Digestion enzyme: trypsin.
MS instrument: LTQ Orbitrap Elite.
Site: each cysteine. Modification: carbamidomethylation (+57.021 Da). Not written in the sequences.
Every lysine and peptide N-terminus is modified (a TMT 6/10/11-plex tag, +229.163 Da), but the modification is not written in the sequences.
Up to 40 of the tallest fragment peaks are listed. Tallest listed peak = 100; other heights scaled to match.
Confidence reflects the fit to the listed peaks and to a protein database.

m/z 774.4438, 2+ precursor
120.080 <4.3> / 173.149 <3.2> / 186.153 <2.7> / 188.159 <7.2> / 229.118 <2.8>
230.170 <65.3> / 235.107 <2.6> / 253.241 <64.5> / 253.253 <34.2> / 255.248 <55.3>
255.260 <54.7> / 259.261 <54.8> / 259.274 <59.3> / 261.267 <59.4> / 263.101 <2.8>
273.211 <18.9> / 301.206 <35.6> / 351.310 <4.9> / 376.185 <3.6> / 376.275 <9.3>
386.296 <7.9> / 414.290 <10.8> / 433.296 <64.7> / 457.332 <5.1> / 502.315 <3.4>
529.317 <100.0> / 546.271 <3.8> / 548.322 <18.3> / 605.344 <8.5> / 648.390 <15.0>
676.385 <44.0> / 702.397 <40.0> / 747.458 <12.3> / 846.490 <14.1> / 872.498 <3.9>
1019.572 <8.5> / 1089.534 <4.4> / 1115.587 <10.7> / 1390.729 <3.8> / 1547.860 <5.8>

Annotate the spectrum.
120.080 is immonium F | 229.118 is int LD | 230.170 is whole tag | 235.107 is int DF-CO | 263.101 is int DF | 273.211 is a1 | 301.206 is b1 | 376.185 is int LDF | 376.275 is y1 | 386.296 is a2 | 414.290 is b2 | 433.296 is y2 | 529.317 is b3 | 548.322 is y3 | 605.344 is y4 | 648.390 is a4 | 676.385 is b4 | 702.397 is y5 | 846.490 is b6 | 872.498 is y7 | 1019.572 is y8 | 1115.587 is b9

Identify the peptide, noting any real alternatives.
ALDFVAPGN[Deamidated]GK
Conf.: 99%

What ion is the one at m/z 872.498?
mz=872.498; ion=y7; description=the last 7 residues (VAPGNGK), charge 1+

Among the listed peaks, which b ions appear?
b1, b2, b3, b4, b6 and b9.